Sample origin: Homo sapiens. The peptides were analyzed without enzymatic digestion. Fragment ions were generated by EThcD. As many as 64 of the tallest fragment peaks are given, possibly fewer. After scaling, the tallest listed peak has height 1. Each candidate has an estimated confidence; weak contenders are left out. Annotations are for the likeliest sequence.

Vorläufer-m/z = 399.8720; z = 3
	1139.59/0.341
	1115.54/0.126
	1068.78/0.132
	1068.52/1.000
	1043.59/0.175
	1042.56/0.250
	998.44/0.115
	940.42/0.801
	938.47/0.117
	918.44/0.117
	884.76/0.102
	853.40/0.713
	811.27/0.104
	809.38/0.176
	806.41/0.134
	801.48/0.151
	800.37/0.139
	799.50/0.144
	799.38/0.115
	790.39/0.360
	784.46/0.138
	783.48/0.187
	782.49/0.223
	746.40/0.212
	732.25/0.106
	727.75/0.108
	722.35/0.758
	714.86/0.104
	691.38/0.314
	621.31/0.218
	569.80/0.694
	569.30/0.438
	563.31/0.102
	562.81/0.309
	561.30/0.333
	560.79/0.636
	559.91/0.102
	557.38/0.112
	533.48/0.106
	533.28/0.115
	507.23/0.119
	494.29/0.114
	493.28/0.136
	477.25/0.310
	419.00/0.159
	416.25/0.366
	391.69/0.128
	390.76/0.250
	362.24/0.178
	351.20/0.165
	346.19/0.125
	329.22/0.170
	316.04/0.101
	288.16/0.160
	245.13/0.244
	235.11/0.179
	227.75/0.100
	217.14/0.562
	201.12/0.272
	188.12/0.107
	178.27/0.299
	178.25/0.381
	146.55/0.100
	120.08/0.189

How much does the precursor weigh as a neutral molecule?
1196.594 Da, the result of (m/z minus 1.00728) times 3.

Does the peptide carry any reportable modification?
The answer is no.

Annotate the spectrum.
Imm-F 120.08, a2+ 217.14, b2+ 245.13, y6++ 346.19, y3+ 362.24, y8++ 477.25, y4+ 493.28, b4+ 507.23, c5+ 621.31, y6+ 691.38, c6+ 722.35, z7+ 790.39, y7+ 806.41, c7+ 853.40, z8+H+ 938.47, c8+ 940.42, c9+ 1068.52

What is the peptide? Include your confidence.
1. MIFDPTMSKK (confidence 0.99)

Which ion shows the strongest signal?
m/z 1068.52 is due to c9+, that is, the first 9 residues (MIFDPTMSK), charge 1+.

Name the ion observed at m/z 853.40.
m/z 853.40 is c7+: the first 7 residues (MIFDPTM), charge 1+.